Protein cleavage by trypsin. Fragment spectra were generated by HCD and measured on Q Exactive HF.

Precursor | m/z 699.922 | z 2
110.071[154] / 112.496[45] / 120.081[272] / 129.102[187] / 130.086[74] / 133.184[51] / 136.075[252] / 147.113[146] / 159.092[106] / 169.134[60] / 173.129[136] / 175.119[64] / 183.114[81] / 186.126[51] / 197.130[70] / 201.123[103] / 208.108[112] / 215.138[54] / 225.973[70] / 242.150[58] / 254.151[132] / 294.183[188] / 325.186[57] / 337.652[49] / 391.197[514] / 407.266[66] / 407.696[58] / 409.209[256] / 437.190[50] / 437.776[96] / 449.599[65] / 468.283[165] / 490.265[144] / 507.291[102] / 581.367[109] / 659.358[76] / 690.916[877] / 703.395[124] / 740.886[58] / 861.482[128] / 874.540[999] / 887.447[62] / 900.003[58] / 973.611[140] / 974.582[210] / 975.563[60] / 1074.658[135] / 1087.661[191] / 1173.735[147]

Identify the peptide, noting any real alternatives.
1. QPVTVPVSALIFK (99%)

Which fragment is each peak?
imm. F 120.081
y1-H2O 129.102
y1-NH3 130.086
y1 147.113
internal PV-CO 169.134
internal VT-CO 173.129
internal VT-H2O 183.114
internal PV 197.130
internal VT 201.123
b2-H2O 208.108
y2 294.183
b3 325.186
y3 407.266
b4-NH3 409.209
y8²⁺ 437.776
internal PVSAL 468.283
b5-H2O 507.291
internal PVSALI 581.367
precursor-H2O²⁺ 690.916
b9-H2O 861.482
y8 874.540
y9 973.611
b10-NH3 975.563
y10 1074.658
b11-H2O 1087.661
y11 1173.735

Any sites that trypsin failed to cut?
No.

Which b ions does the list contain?
b3.